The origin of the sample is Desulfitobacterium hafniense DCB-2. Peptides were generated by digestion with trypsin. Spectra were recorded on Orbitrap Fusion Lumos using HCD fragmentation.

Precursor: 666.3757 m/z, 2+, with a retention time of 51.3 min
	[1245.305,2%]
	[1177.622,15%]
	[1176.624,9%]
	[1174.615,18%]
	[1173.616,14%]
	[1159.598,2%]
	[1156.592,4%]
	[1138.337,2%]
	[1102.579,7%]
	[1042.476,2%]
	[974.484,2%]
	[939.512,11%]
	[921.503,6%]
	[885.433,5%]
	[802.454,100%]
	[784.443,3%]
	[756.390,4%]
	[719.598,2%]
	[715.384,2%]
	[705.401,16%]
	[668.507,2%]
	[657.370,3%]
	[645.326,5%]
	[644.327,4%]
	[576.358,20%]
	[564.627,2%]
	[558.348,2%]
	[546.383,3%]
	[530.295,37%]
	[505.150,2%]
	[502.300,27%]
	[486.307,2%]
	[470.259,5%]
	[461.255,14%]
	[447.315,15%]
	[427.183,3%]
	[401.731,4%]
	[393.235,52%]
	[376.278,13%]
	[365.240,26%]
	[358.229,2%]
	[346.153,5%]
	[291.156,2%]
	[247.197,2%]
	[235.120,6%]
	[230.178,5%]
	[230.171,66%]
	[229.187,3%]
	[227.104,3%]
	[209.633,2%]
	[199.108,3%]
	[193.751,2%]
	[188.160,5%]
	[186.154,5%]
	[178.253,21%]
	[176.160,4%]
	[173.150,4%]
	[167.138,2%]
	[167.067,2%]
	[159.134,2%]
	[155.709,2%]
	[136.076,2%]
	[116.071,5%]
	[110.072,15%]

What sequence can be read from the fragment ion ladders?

The precursor m/z of 666.3757 at charge 2+ translates to a neutral mass of 1330.737 Da.

The y ladder begins at 19.018 (water plus a proton) and is read from the C-terminus:
y1 376.278: +357.260 = K(+229.16)
y2 447.315: +71.037 = A
y3 576.358: +129.043 = E
y4 705.401: +129.043 = E
y5 802.454: +97.053 = P
y6 939.512: +137.058 = H
MH+ - last y ion: 392.23 = Y with the terminal +229.16

Here is the b series, read from the N-terminus and starting from a proton (1.007):
b1 393.235: +392.228 = Y with the terminal +229.16
b2 530.295: +137.060 = H
b4 756.390: +226.095 = possibly E + P (order not shown)
b5 885.433: +129.043 = E
From: last b ion; to: whole peptide (MH+ - H2O); difference: 428.30 = possibly A + K(+229.16) (order not shown)

[TMT6plex]-YHPEEAK[TMT6plex], calculated mass 1330.729 Da, is the peptide that was matched.

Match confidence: almost certain, 99%
Ions assigned:
802.454 → y5+
230.171 → tag ion
393.235 → b1+
530.295 → b2+
502.300 → a2+
365.240 → a1+
576.358 → y3+
705.401 → y4+
447.315 → y2+
110.072 → imm H
461.255 → y6-H2O++
376.278 → y1+
939.512 → y6+
921.503 → y6-H2O+
235.120 → HP internal
885.433 → b5+
470.259 → y6++
756.390 → b4+
401.731 → y5++
657.370 → precursor-H2O++
784.443 → y5-H2O+
227.104 → PE internal
199.108 → PE-CO internal
427.183 → PEEA internal
136.076 → imm Y
558.348 → y3-H2O+